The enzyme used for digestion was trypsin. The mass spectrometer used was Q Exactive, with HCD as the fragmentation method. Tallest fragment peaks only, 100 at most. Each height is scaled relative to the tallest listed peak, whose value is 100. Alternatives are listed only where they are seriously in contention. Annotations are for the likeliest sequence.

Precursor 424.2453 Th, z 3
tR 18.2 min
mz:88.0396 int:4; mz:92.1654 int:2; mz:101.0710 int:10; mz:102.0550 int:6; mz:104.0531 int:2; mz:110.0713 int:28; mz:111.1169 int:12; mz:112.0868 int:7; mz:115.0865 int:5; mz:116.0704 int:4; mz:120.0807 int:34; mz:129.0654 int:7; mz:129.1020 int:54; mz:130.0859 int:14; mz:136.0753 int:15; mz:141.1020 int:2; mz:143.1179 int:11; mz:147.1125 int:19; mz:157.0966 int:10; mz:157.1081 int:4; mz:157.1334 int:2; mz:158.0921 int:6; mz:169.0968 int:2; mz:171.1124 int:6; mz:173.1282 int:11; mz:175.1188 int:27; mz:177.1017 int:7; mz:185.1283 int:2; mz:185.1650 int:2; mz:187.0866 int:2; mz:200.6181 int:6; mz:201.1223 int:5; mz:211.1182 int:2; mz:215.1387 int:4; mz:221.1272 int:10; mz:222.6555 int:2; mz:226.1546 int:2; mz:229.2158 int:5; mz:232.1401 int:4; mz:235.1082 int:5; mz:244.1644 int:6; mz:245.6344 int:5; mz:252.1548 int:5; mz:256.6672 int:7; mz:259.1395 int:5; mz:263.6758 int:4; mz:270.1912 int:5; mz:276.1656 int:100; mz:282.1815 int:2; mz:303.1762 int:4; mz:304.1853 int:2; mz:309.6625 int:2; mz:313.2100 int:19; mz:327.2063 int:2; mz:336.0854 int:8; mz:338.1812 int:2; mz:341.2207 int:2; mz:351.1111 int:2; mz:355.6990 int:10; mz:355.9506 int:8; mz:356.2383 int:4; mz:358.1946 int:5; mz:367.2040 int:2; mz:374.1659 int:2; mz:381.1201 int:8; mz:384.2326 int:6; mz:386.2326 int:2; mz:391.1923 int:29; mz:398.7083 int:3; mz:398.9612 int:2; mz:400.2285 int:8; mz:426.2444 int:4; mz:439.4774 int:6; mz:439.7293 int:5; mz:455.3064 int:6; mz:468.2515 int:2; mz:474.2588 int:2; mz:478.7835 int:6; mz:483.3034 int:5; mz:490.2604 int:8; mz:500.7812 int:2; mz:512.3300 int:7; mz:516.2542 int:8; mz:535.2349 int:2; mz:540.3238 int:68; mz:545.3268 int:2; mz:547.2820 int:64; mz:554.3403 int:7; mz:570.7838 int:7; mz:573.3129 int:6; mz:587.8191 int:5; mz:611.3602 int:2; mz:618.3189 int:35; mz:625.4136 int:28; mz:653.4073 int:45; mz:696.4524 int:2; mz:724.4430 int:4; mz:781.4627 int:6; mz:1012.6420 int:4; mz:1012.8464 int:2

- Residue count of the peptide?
  13 residues long.

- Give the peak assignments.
  175.1188 y1 +R
276.1656 y2 +T
391.1923 y3 +D
490.2604 y4 +V
245.6344 y4++
547.2820 y5 +G
618.3189 y6 +A
309.6625 y6++
384.2326 b4
483.3034 b5 +V
540.3238 b6 +G
653.4073 b7 +L
327.2063 b7++
724.4430 b8 +A
781.4627 b9 +G
157.1081 y1-H2O
158.0921 y1-NH3
259.1395 y2-NH3
374.1659 y3-NH3
211.1182 b2-NH3
367.2040 b4-NH3
356.2383 a4
455.3064 a5
512.3300 a6
625.4136 a7
696.4524 a8
101.0710 internal-AG-CO
129.0654 internal-AG
129.1020 internal-GV-CO
143.1179 internal-GL-CO
157.0966 internal-GV
157.1334 internal-LA-CO
171.1124 internal-GL
185.1283 internal-LA
88.0396 imm D
112.0868 imm R-NH3

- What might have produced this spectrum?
  ARGVVGLAGVDTR [confident, 99%]

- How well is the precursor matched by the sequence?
  Theoretical m/z = 424.2457, thus error = -1.0 ppm.

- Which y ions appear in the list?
  y1, y2, y3, y4, y5 and y6.

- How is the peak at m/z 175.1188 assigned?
  Ion: y1. m/z: 175.1188. Corresponds to the last residue (R), charge 1+.

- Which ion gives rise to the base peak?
  Peak at m/z 276.1656, assigned y2: the last 2 residues (TR), charge 1+.